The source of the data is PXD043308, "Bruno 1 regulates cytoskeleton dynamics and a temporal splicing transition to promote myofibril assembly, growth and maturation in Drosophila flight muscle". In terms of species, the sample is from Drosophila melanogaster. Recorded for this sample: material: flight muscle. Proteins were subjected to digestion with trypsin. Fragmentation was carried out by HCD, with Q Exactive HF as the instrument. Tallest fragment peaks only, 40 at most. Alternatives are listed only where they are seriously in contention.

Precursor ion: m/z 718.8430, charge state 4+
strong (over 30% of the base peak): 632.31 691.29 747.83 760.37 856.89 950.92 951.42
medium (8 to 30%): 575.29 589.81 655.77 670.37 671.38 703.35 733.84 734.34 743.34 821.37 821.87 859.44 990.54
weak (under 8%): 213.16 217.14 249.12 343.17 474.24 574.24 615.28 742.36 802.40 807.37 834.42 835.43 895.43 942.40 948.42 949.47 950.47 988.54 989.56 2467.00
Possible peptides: {"FSHDSDAEVAHNAIFAMGLVGAGTNNAR": "90%"}
Mods: none
Calculated mass: 2871.3358 Da
Bond coverage: 12 of 27
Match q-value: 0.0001
Taxon: Drosophila melanogaster
Measured neutral mass: 2871.343 Da
Order not shown by the fragments: F1-N12, M17-G18, N25-R28
Annotated peaks:
760.37: y8
951.42: b18++ M+1
632.31: y6
691.29: b13++
747.83: b14++
856.89: b16++
950.92: b18++
821.87: b15++ M+1
821.37: b15++
859.44: y9
703.35: y7
575.29: y5
743.34: y8-NH3
655.77: b12++
474.24: y4
742.36: y8-H2O
343.17: y3-NH3
942.40: b18-NH3++
213.16: int LV